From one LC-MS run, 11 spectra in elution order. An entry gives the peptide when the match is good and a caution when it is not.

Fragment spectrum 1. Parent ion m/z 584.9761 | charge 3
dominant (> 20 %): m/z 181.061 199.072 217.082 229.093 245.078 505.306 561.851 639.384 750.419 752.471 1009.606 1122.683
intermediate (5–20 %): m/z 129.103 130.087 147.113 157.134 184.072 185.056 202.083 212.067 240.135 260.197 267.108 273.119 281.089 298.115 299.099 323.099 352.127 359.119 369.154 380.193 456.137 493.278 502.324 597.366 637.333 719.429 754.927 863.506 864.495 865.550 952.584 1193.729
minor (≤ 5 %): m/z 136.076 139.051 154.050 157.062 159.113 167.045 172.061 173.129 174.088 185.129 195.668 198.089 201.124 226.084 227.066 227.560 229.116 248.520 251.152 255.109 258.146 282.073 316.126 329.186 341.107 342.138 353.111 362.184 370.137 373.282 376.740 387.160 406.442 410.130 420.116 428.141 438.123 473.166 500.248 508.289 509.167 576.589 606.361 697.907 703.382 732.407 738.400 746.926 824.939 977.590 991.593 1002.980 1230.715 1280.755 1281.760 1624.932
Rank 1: no confident match

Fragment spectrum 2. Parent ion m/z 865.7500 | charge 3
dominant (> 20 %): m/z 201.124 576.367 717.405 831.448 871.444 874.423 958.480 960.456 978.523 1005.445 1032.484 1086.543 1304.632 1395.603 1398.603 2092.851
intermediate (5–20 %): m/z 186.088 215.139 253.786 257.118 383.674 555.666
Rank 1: NALRETDTMDTFIQSSWYFLR picked at isotope +1
Certainty: very likely
Monoisotopic mass: 2593.2271 Da | Share of listed intensity explained: 41% | Protein match: Leucine--tRNA ligase (leuS, P56457) | Order not fixed by the main ion series: N1-A2, L3-M9, D10-F12, S16-R21
Labelled peaks: 871.444: y6, 958.480: y7, 1086.543: y8, 186.088: b2, 1032.484: b9, 1395.603: b12

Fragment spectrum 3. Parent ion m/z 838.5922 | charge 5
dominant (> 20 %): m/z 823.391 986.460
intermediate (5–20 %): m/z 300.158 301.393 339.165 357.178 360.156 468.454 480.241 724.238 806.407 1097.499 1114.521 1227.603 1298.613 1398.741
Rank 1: AVEYYNQN[Deamidated]EAGTLSYHSLSGNTETFLAIQPFDFFEGK
Certainty: long shot
Not ruled out: AVEYYNQNEAGTLSYHSLSGN[Deamidated]TETFLAIQPFDFFEGK [long shot]; AVEYYN[Deamidated]QNEAGTLSYHSLSGNTETFLAIQPFDFFEGK [long shot]; AVEYYNQNEAGTLSYHSLSGNTETFLAIQPFDFFEGK picked at isotope +1 [long shot]
Either deamidation, or the instrument picked a heavier isotope.
Labelled peaks (best match): 480.241: y4, 986.460: y8, 1114.521: y9, 1227.603: y10, 300.158: b3, 1097.499: y9-NH3, 360.156: PFD internal

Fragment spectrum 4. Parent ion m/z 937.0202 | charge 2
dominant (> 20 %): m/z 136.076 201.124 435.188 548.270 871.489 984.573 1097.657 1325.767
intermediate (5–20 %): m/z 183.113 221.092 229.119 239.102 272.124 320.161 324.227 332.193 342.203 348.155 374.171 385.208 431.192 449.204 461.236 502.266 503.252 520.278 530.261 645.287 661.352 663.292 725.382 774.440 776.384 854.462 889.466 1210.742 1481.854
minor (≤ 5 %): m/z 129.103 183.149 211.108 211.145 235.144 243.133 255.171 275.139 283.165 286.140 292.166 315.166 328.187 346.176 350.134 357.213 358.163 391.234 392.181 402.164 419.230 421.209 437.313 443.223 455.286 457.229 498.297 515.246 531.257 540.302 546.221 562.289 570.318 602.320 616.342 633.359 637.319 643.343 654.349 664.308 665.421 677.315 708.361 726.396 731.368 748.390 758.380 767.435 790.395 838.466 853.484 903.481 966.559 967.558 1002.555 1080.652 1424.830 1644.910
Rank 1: no peptide assigned

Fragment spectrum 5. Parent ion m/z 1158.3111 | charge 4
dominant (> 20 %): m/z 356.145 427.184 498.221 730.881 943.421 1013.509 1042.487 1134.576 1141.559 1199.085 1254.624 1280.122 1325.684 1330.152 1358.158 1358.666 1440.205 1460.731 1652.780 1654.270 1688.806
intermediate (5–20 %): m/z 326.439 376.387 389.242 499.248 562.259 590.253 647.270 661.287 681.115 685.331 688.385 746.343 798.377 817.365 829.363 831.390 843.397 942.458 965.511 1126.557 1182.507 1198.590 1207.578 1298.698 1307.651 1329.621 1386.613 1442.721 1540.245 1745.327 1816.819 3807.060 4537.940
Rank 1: AQIGEWEEVVIAPEEAYGVYESSYLQEVPRDQFEGIELEK picked at isotope +1
Certainty: long shot
Not ruled out: AQIGEWEEVVIAPEEAYGVYESSYLQ[Deamidated]EVPRDQFEGIELEK [long shot]
Either deamidation, or the instrument picked a heavier isotope.
Labelled peaks (best match): 389.242: y3, 688.385: y6, 1207.578: y10, 1460.731: y12, 730.881: y12^2, 965.511: y16^2, 1198.590: y20^2, 1280.122: y21^2, 1358.158: y23^2, 1652.780: y28^2, 499.248: b5, 685.331: b6, 943.421: b8, 1042.487: b9, 1141.559: b10, 1254.624: b11, 1325.684: b12, 1442.721: y12-H2O, 1307.651: b12-H2O, 356.145: PEE internal, 427.184: APEE internal, 647.270: PEEAYG internal, 1199.085: y20^2 iso1, 1358.666: y23^2 iso1

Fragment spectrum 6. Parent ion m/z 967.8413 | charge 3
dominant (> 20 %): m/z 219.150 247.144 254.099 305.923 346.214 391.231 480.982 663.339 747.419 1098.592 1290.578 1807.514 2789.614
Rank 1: VFVVLFQEIYC[Carbamidomethyl]IQNASLEPMKPFK picked at isotope +1
Certainty: toss-up
Not ruled out: VFVVLFQEIYC[Carbamidomethyl]IQN[Deamidated]ASLEPMKPFK [long shot]
Either deamidation, or the instrument picked a heavier isotope.
Labelled peaks (best match): 391.231: y3, 747.419: y6, 247.144: b2, 346.214: b3, 219.150: a2

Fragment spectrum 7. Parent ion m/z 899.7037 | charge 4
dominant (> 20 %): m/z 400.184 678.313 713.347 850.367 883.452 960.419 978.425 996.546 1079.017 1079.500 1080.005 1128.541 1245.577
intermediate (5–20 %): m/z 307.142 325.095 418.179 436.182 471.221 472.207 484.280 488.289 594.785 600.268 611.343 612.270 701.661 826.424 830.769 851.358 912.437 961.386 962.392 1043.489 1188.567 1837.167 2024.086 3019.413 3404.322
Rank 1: ANAQAEILSLAQQVADNFHSIQGPIQGDLEEC[Carbamidomethyl]K picked at isotope +1
Certainty: likely
Not ruled out: AN[Deamidated]AQAEILSLAQQVADNFHSIQGPIQGDLEEC[Carbamidomethyl]K [long shot]
Either deamidation, or the instrument picked a heavier isotope.
Labelled peaks (best match): 307.142: y2, 436.182: y3, 678.313: y5, 850.367: y7, 978.425: y8, 1188.567: y10, 594.785: y10^2, 1245.577: y11, 1079.500: y19^2, 418.179: y3-H2O, 960.419: y8-H2O, 961.386: y8-NH3, 400.184: AQAE internal, 962.392: y8-NH3 iso1, 1080.005: y19^2 iso1

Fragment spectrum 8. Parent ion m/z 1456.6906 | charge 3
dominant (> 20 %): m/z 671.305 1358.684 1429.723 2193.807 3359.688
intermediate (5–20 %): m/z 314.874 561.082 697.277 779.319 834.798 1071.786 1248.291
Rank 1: KLEEYGAM[Oxidation]EYSVVINASASDSAAMQYLAPYSGVAIGEYFR picked at isotope +1
Certainty: long shot
Not ruled out: KLEEYGAMEYSVVINASASDSAAM[Oxidation]QYLAPYSGVAIGEYFR picked at isotope +1 [long shot]
These differ only in where the modification sits.
Labelled peaks (best match): 671.305: y5, 1358.684: y12, 1429.723: y13

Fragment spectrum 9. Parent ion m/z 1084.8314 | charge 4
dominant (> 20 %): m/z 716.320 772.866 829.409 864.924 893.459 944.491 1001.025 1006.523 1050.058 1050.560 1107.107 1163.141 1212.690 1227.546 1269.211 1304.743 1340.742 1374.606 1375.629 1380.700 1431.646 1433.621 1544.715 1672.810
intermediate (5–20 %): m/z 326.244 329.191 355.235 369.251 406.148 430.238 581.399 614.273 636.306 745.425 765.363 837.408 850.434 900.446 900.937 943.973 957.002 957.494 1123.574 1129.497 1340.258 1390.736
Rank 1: unidentified

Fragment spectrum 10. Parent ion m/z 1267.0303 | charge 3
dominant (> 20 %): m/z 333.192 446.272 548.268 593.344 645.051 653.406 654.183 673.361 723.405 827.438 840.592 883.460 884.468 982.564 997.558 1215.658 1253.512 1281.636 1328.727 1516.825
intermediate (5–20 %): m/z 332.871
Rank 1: LLNALQSLEFTDLGYYLVGLFVIAFLGSFFLWK picked at isotope +1
Certainty: very likely
Monoisotopic mass: 3797.0524 Da | Share of listed intensity explained: 56% | Order not fixed by the main ion series: L1-Q6, S7-E9, F10-V22, A24-F25, S28-F29, W32-K33
Labelled peaks: 333.192: y2, 446.272: y3, 593.344: y4, 827.438: y6, 884.468: y7, 997.558: y8, 1215.658: y10, 1328.727: y11, 653.406: b6, 982.564: b9, 723.405: b7-NH3

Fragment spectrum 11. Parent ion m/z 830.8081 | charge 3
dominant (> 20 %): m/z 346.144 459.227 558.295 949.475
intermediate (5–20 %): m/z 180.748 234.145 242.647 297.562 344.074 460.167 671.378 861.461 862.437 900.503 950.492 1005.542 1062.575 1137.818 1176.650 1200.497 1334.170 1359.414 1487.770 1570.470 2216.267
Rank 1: [Formyl]-M[Oxidation]LGLVLLYVGIVLISNGIC[Carbamidomethyl]GLTK
Certainty: toss-up
Labelled peaks: 862.437: y8, 949.475: y9, 346.144: b3, 459.227: b4, 558.295: b5, 671.378: b6

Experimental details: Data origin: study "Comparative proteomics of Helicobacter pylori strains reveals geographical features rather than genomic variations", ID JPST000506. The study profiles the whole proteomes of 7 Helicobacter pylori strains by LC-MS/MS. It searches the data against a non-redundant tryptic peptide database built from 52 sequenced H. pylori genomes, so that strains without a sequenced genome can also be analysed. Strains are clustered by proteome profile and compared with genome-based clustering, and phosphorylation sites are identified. Conditions of this sample: organism: Helicobacter pylori. Digest: trypsin.